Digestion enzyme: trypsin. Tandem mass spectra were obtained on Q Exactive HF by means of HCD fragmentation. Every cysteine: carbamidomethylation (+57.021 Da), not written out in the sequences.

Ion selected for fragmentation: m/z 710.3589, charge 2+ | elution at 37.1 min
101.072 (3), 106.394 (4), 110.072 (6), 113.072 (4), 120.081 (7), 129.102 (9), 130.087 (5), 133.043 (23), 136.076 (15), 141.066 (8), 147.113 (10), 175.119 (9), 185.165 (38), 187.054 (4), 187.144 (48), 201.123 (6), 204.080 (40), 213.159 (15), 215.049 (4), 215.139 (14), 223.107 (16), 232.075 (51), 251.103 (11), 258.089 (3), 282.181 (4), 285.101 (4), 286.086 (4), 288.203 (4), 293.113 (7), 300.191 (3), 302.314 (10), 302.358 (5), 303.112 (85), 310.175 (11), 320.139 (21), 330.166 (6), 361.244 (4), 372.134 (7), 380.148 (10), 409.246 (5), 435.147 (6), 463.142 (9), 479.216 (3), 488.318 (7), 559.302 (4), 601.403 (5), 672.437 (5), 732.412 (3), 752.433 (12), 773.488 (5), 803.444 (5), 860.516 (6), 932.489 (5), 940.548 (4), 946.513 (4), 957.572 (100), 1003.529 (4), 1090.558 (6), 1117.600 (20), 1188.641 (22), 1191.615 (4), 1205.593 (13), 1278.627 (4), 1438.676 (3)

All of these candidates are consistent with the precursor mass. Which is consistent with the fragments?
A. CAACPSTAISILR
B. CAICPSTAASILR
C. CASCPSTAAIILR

Final answer: A, CAACPSTAISILR. b and y ions that find a matching peak: 14 for A, 5 for B and 4 for C.

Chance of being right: 99%
Fragment assignments: 133.043 is a1 | 175.119 is y1 | 201.123 is IS internal | 204.080 is a2 | 232.075 is b2 | 258.089 is CP internal | 285.101 is b3-H2O | 288.203 is y2 | 303.112 is b3 | 435.147 is a4 | 463.142 is b4 | 488.318 is y4 | 559.302 is y10(2+) | 601.403 is y5 | 672.437 is y6 | 773.488 is y7 | 860.516 is y8 | 940.548 is y9-NH3 | 957.572 is y9 | 1117.600 is y10 | 1188.641 is y11